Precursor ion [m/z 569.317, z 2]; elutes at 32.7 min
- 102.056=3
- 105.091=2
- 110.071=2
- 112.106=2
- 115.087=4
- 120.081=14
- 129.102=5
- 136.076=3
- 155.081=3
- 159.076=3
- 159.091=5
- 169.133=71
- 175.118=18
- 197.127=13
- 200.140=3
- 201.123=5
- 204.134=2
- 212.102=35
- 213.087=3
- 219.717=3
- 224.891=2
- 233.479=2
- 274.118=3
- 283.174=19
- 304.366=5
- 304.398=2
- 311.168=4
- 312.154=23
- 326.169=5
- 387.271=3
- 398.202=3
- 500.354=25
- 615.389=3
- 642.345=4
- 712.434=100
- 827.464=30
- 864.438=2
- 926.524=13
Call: GGPVDPDLVIR
Confidence: high, 99%
Not ruled out: none
Modified residues: none
Chemical formula: C50H84N14O16
Monoisotopic mass: 1136.6190 Da
Matched intensity: 82%
Bonds covered: 7 of 10
From protein: Reticulocyte-binding protein 2-like a (PCOR1329_LOCUS69283, A0ABN9WQX7)
Measured neutral mass: 1136.619 Da
Identified fragments:
| m/z | ion |
|---|---|
| 155.08 | int GP |
| 169.13 | int PV-CO |
| 175.12 | y1 |
| 197.13 | int PV |
| 212.10 | b3 |
| 213.09 | int DP |
| 283.17 | a4 |
| 311.17 | b4 |
| 312.15 | int PVD |
| 326.17 | int PDL |
| 387.27 | y3 |
| 500.35 | y4 |
| 615.39 | y5 |
| 712.43 | y6 |
| 827.46 | y7 |
| 926.52 | y8 |

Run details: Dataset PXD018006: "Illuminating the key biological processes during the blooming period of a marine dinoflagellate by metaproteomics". Source species: Prorocentrum donghaiense. Sample details: material: cells (field phytoplankton); setting: coastal sea, dinoflagellate bloom area; extract: tryptic peptides, high-pH reversed-phase fraction. Proteolysis was carried out with trypsin. Acquisition details: instrument Q Exactive HF, fragmentation HCD.